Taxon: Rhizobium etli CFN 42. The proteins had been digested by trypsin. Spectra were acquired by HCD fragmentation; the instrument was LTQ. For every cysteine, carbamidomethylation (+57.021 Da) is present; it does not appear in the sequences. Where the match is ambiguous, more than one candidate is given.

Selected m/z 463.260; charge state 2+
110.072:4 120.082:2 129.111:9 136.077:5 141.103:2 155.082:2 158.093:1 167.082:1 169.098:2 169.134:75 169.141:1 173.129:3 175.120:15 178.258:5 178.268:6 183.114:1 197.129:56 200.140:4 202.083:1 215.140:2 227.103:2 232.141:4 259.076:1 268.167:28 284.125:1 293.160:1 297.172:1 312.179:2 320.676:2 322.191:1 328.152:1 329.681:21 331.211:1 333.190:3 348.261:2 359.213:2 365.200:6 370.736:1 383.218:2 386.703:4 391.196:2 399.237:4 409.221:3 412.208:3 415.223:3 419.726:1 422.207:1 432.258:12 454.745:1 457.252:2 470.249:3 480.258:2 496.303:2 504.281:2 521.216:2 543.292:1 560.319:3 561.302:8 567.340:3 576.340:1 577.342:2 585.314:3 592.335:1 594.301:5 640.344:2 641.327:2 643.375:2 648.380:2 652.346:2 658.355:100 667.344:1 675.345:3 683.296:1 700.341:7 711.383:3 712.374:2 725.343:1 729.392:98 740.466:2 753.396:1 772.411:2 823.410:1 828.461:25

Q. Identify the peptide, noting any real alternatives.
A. PVAPETVGR
Est. probability: 99%

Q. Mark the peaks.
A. y6 (658.355) | y7 (729.392) | a2 (169.134) | b2 (197.129) | b3 (268.167) | y8 (828.461) | y6^2+ (329.681) | y1 (175.120) | y4 (432.258) | y5 (561.302) | y7^2+ (365.200) | y2 (232.141) | y7-H2O (711.383) | y6-H2O^2+ (320.676) | y6-NH3 (641.327) | int. AP (169.098) | int. AP-CO (141.103) | int. PE (227.103) | y6-H2O (640.344) | y1-NH3 (158.093) | y3 (331.211) | p-NH3^2+ (454.745) | int. PET (328.152) | y5-H2O (543.292)

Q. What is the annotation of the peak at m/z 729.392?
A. m/z 729.392 is assigned as y7, that is, the last 7 residues (APETVGR), charge 1+.

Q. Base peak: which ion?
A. mz=658.355; ion=y6; description=the last 6 residues (PETVGR), charge 1+